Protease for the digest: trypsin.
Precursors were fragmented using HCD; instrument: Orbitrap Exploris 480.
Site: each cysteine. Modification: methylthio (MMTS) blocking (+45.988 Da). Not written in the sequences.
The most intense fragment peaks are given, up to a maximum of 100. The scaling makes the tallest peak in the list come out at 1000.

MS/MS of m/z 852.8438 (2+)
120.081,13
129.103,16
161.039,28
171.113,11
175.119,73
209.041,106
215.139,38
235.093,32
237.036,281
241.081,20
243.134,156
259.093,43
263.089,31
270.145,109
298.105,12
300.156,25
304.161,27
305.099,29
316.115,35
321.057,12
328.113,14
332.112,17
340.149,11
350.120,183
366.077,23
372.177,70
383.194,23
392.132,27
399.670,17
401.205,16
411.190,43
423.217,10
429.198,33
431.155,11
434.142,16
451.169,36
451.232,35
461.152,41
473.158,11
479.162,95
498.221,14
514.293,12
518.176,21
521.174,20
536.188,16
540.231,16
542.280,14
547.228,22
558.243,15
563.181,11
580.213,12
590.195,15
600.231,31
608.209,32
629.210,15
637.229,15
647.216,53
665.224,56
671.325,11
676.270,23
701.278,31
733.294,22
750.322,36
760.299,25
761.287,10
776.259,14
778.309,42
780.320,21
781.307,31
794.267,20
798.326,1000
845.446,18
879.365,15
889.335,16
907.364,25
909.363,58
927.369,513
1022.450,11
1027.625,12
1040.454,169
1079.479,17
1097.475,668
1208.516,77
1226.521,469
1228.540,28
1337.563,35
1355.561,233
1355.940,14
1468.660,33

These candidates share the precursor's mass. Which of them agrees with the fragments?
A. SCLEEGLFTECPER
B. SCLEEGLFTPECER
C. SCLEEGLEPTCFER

Choice C (SCLEEGLEPTCFER).

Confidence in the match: very high, 99%
Peak annotations: 175.12 = y1, 304.16 = y2, 451.23 = y3, 600.23 = y4, 701.28 = y5, 798.33 = y6, 927.37 = y7, 1040.45 = y8, 1097.48 = y9, 1226.52 = y10, 1355.56 = y11, 237.04 = b2, 350.12 = b3, 479.16 = b4, 608.21 = b5, 665.22 = b6, 778.31 = b7, 780.32 = y6-H2O, 781.31 = y6-NH3, 909.36 = y7-H2O, 1022.45 = y8-H2O, 540.23 = y9-H2O²⁺, 1208.52 = y10-H2O, 332.11 = b3-H2O, 461.15 = b4-H2O, 590.20 = b5-H2O, 647.22 = b6-H2O, 760.30 = b7-H2O, 889.34 = b8-H2O, 209.04 = a2, 451.17 = a4, 580.21 = a5, 637.23 = a6, 171.11 = internal GL, 215.14 = internal LE-CO, 235.09 = internal CL-CO, 241.08 = internal EE-H2O, 243.13 = internal LE, 259.09 = internal EE, 263.09 = internal CL, 298.11 = internal EEG-H2O, 300.16 = internal EGL, 316.12 = internal EEG, 372.18 = internal LEE, 392.13 = internal CLE, 429.20 = internal LEEG, 521.17 = internal CLEE, 120.08 = imm(F)